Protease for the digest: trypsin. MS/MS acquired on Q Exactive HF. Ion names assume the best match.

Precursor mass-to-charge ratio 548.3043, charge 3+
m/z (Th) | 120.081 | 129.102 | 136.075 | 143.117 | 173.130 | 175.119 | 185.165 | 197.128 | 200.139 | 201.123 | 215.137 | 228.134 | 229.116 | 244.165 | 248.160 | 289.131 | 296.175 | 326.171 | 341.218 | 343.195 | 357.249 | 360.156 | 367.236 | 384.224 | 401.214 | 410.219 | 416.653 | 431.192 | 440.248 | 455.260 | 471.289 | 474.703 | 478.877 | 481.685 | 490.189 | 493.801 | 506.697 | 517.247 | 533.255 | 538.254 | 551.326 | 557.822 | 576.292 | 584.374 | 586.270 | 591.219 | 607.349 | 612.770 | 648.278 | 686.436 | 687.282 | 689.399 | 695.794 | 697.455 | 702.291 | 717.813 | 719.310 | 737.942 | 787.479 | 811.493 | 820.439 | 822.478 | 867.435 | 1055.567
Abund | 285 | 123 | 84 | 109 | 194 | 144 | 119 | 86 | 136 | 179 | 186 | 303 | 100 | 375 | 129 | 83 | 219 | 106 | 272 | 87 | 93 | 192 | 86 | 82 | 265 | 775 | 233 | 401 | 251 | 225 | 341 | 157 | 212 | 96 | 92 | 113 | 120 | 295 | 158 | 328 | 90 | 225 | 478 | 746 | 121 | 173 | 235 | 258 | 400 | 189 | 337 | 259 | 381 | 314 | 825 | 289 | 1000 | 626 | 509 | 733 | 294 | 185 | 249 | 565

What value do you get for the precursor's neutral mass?
The value is 1641.891 Da, the product of (m/z − 1.00728) and 3.

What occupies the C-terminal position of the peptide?
Lysine (K)

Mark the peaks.
120.081 (imm. F), 129.102 (y1-H2O), 244.165 (y2), 289.131 (b2), 341.218 (INI internal), 357.249 (y3), 360.156 (b6 2+), 431.192 (PFDA internal), 455.260 (NIIN internal), 471.289 (y4), 533.255 (b4), 584.374 (y5), 648.278 (b5), 697.455 (y6), 702.291 (b6-NH3), 719.310 (b6), 811.493 (y7)

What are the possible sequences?
KC[Carbamidomethyl]PFDAINIINLPK (very high, 99%)